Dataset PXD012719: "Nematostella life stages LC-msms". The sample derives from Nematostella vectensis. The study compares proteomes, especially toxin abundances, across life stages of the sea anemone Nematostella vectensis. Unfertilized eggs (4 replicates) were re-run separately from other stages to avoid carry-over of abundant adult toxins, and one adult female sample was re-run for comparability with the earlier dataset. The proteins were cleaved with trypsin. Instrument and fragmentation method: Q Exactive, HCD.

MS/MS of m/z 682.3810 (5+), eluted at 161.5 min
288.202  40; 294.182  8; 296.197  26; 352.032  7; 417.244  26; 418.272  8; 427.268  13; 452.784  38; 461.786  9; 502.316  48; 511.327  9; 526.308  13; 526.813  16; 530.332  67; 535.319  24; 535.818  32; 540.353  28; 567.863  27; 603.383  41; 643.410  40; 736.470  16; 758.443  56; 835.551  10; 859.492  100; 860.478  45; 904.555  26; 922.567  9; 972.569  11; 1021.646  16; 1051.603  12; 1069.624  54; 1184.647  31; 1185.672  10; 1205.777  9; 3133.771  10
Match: LANKIPVVSVIAIMGTTEESAVDPLTDILELR, probability 99%
Elemental formula: C151H259N37O49S
Calculated mass: 3406.8633 Da
Intensity explained: 88%
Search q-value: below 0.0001
Stretches of unproven order: L1-K4, P6-V7, I13-V22, L31-R32
Identified fragments: 288.202 y2, 417.244 y3, 530.332 y4, 643.410 y5, 758.443 y6, 859.492 y7, 972.569 y8, 1069.624 y9, 535.319 y9 2+, 1184.647 y10, 427.268 b4, 540.353 b5, 736.470 b7, 835.551 b8, 418.272 b8 2+, 922.567 b9, 461.786 b9 2+, 1021.646 b10, 511.327 b10 2+, 567.863 b11 2+, 1205.777 b12, 603.383 b12 2+, 1051.603 y9-H2O, 526.308 y9-H2O 2+, 526.813 y9-NH3 2+, 904.555 b9-H2O, 452.784 b9-H2O 2+, 502.316 b10-H2O 2+, 296.197 int(PVV)